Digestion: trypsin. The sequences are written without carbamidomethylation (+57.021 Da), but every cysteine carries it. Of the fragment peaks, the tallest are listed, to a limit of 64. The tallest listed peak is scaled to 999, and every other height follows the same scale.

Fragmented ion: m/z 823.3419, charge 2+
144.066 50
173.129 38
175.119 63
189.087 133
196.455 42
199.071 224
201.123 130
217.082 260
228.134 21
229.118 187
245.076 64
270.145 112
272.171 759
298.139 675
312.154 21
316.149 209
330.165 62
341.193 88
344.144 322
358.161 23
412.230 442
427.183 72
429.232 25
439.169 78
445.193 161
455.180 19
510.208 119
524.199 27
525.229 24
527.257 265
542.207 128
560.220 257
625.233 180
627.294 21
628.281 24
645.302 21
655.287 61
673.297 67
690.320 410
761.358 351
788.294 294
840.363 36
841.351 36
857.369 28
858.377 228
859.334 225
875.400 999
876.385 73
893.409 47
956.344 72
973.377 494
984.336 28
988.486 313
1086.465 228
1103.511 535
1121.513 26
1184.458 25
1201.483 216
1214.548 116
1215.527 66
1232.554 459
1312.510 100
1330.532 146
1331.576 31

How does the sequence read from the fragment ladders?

Precursor m/z = 823.3419, charge = 2+, neutral mass = 1644.669 Da.

With water plus a proton (19.018) as the starting point, the y ladder from the C-terminus reads:
y1 175.119: +156.101 = R
y2 272.171: +97.052 = P
y3 439.169: +166.998 = S(+79.97)
y4 510.208: +71.039 = A
y5 625.233: +115.025 = D
y6 788.294: +163.061 = Y
y7 859.334: +71.040 = A
y8 973.377: +114.043 = N
y9 1086.465: +113.088 = L/I
y10 1201.483: +115.018 = D
y11 1330.532: +129.049 = E
From the last y ion up to MH+: 315.14 = an unassigned stretch

From the N-terminus, the b series, with one proton (1.007) as its origin:
b2 217.082: +216.075 = possibly D + T, or E + S (order not shown)
b3 316.149: +99.067 = V
b4 445.193: +129.044 = E
b5 560.220: +115.027 = D
b6 673.297: +113.077 = L/I
b8 858.377: +185.080 = possibly A + N, or G + Q (order not shown)

These singly charged ions give only part of the sequence: <gap 216.075>VEDLNAYDAS[Phospho]PR. I and L are not distinguished.

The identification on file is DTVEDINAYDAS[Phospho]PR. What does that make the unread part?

DT accounts for the 216.075 gap (calc. 216.075).
Whole peptide: calculated 1644.667 Da, measured 1644.669.

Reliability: very strong
What each peak is:
  875.400 y8-H3PO4
  272.171 y2
  298.139 b3-H2O
  1103.511 y10-H3PO4
  973.377 y8
  1232.554 y11-H3PO4
  412.230 y4-H3PO4
  690.320 y6-H3PO4
  761.358 y7-H3PO4
  344.144 internal VED
  988.486 y9-H3PO4
  788.294 y6
  527.257 y5-H3PO4
  217.082 b2
  560.220 b5
  1086.465 y9
  858.377 b8
  859.334 y7
  199.071 b2-H2O
  1201.483 y10
  316.149 b3
  229.118 internal VE
  625.233 y5
  445.193 b4
  1330.532 y11
  189.087 a2
  201.123 internal TV
  542.207 b5-H2O
  510.208 y4
  1312.510 y11-H2O
  341.193 y3-H3PO4
  439.169 y3
  427.183 b4-H2O
  956.344 y8-NH3
  673.297 b6
  245.076 internal ED
  175.119 y1
  330.165 internal TVE
  655.287 b6-H2O
  173.129 internal TV-CO
  840.363 b8-H2O
  841.351 b8-NH3
  1184.458 y10-NH3
  358.161 internal EDI
  228.134 internal IN
  312.154 internal TVE-H2O